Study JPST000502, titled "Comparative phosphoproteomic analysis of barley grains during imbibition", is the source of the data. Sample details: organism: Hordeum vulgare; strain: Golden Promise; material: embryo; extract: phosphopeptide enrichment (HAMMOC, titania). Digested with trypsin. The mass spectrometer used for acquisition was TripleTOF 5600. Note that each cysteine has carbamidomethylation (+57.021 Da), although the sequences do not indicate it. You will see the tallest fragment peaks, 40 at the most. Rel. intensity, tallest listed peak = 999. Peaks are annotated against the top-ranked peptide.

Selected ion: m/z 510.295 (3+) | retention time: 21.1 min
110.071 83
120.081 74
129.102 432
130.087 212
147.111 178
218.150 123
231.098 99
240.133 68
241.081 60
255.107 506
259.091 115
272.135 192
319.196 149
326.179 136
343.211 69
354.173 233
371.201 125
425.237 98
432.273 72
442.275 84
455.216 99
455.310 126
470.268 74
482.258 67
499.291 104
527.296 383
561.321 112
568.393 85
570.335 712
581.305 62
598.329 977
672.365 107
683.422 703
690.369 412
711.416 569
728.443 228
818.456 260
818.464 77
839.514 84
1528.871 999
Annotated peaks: 1528.87 parent | 598.33 b6 | 570.34 a6 | 683.42 a7 | 711.42 b7 | 255.11 b2-NH3 | 129.10 y1-H2O | 690.37 y6 | 527.30 b5 | 354.17 b3-NH3 | 130.09 y1-NH3 | 272.14 b2 | 147.11 y1 | 319.20 y3 | 371.20 b3 | 218.15 y2 | 259.09 EE internal | 561.32 y5 | 672.37 y6-H2O | 231.10 EE-CO internal | 839.51 b8 | 442.28 a4 | 818.46 y7 | 470.27 b4 | 343.21 a3 | 581.31 b6-NH3 | 241.08 EE-H2O internal
Best candidate: DRVVGAIKEELTAK 99%
Modifications: none | Elemental formula: C66H117N19O22 | Monoisotopic mass: 1527.8621 Da | Share of listed intensity explained: 84% | Backbone bonds with an ion: 11 of 13 | Measured neutral mass: 1527.863 Da